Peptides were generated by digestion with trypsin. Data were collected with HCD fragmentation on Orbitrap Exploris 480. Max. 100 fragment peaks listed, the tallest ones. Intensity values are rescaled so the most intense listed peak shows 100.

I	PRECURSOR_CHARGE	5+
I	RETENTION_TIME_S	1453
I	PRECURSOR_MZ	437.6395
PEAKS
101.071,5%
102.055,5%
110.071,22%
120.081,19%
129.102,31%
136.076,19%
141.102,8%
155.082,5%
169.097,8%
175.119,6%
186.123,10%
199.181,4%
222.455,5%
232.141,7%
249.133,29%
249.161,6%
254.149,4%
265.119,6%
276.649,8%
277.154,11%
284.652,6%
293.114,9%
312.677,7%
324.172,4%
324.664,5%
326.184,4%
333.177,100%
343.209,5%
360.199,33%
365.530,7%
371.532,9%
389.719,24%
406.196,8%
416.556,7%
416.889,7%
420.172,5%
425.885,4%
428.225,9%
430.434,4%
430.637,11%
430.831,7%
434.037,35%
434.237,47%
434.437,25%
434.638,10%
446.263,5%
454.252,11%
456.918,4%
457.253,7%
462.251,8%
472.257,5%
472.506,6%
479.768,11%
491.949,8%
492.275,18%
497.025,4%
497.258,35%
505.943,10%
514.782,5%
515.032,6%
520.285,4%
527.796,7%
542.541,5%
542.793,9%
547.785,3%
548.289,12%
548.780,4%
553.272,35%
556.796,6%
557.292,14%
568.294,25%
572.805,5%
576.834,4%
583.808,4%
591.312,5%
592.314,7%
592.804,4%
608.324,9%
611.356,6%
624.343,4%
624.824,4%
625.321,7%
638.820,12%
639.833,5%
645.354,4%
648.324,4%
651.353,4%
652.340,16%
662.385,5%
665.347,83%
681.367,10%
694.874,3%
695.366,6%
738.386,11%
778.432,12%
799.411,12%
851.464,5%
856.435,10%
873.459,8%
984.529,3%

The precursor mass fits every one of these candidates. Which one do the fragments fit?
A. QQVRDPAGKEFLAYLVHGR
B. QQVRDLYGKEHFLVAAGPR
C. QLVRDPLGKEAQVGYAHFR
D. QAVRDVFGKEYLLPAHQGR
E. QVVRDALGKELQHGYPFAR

D, peptide QAVRDVFGKEYLLPAHQGR.

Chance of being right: 99%
Fragment matches: a1 = 101.07, immonium E = 102.06, immonium H = 110.07, immonium F = 120.08, immonium Y = 136.08, PA-CO internal = 141.10, PA internal = 169.10, y1 = 175.12, GK internal = 186.12, y6 3+ = 222.46, y2 = 232.14, y4 2+ = 249.13, YL-CO internal = 249.16, EY-CO internal = 265.12, b5-H2O 2+ = 276.65, YL internal = 277.15, y5 2+ = 284.65, EY internal = 293.11, y6-NH3 2+ = 324.66, b6-H2O 2+ = 326.18, y6 2+ = 333.18, y3 = 360.20, y7 2+ = 389.72, EYL internal = 406.20, b8-H2O 2+ = 428.23, parent-H2O 5+ = 434.04, parent-NH3 5+ = 434.24, parent-NH3 5+ isotope = 434.44, parent-NH3 5+ 2nd isotope = 434.64, y8 2+ = 446.26, y12 3+ = 456.92, y12 3+ isotope = 457.25, b9-H2O 2+ = 492.28, y4 = 497.26, y13 3+ = 505.94, y9 2+ = 527.80, b5-NH3 = 553.27, b10-H2O 2+ = 556.80, b10-NH3 2+ = 557.29, y5 = 568.29, y10 2+ = 592.31, b11-NH3 2+ = 638.82, y6-NH3 = 648.32, b6-H2O = 651.35, b6-NH3 = 652.34, y6 = 665.35, b12-H2O 2+ = 694.87, b12-NH3 2+ = 695.37, y7 = 778.43, b7-NH3 = 799.41, b8-NH3 = 856.44, b8 = 873.46, b9-NH3 = 984.53